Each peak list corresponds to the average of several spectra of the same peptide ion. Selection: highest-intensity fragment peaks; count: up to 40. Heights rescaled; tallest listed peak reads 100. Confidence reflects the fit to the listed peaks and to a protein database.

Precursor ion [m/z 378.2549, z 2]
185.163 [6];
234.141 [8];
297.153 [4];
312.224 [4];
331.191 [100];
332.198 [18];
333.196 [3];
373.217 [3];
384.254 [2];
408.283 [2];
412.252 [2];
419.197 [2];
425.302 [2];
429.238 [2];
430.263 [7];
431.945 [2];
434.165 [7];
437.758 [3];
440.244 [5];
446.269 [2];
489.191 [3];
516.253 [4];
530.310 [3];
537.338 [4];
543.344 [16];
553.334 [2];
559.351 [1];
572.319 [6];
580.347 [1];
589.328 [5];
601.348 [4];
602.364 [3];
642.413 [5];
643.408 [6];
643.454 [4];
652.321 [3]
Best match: LVIVPSK, probability 99%
Elemental formula: C36H66N8O9
Backbone bonds with an ion: 5 of 6
Residues whose order the peaks leave open: S6-K7
Matched peaks:
185.163 [6] "a(2)+";
234.141 [8] "y(2)+";
297.153 [4] "n/a";
312.224 [4] "internal VIV";
331.191 [100] "y(3)+";
332.198 [18] "y(3)+ iso1";
333.196 [3] "y(3)+ iso2";
373.217 [3] "n/a";
384.254 [2] "n/a";
408.283 [2] "n/a";
412.252 [2] "y(4)-H2O+";
419.197 [2] "n/a";
425.302 [2] "b(4)+";
429.238 [2] "n/a";
430.263 [7] "y(4)+";
431.945 [2] "n/a";
434.165 [7] "n/a";
437.758 [3] "n/a";
440.244 [5] "n/a";
446.269 [2] "n/a";
489.191 [3] "n/a";
516.253 [4] "n/a";
530.310 [3] "n/a";
537.338 [4] "n/a";
543.344 [16] "y(5)+";
553.334 [2] "n/a";
559.351 [1] "n/a";
572.319 [6] "n/a";
580.347 [1] "n/a";
589.328 [5] "n/a";
601.348 [4] "n/a";
602.364 [3] "n/a";
642.413 [5] "y(6)+";
643.408 [6] "n/a";
643.454 [4] "n/a";
652.321 [3] "n/a"

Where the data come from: Taxon: Zea mays. Fragmented by CID.